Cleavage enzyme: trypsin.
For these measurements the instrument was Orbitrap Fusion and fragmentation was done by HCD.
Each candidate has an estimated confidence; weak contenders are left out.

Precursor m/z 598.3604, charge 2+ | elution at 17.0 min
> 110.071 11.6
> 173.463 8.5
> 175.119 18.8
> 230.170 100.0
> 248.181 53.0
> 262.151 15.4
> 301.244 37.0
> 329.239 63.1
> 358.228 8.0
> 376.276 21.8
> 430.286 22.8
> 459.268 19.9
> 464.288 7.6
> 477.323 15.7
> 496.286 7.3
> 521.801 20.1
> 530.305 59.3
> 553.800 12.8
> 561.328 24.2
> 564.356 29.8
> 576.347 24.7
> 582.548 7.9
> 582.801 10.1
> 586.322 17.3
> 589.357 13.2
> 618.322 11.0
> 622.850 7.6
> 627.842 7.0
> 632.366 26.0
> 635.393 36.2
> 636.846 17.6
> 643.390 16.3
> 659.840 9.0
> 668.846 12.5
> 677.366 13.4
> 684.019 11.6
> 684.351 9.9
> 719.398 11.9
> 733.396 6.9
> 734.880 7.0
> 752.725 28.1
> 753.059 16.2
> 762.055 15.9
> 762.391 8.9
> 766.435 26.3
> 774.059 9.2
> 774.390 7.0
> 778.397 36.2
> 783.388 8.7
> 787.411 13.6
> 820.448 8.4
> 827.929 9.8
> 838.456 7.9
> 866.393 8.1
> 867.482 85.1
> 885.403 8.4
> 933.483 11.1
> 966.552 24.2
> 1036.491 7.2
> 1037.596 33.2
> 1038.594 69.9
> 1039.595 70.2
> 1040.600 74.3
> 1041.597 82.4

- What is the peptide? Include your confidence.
  [+229.1629]-VTMASTK[+229.1629]
Confidence in the match: 0.99
Could also be: -

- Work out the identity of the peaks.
  230.170 tag ion | 867.482 y6 | 329.239 b1 | 301.244 a1 | 635.393 y4 | 564.356 y3 | 766.435 y5 | 632.366 b4 | 561.328 b3 | 430.286 b2 | 376.276 y1 | 477.323 y2 | 589.357 prec-H2O++ | 719.398 b5 | 820.448 b6

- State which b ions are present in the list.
  b1, b2, b3, b4, b5 and b6.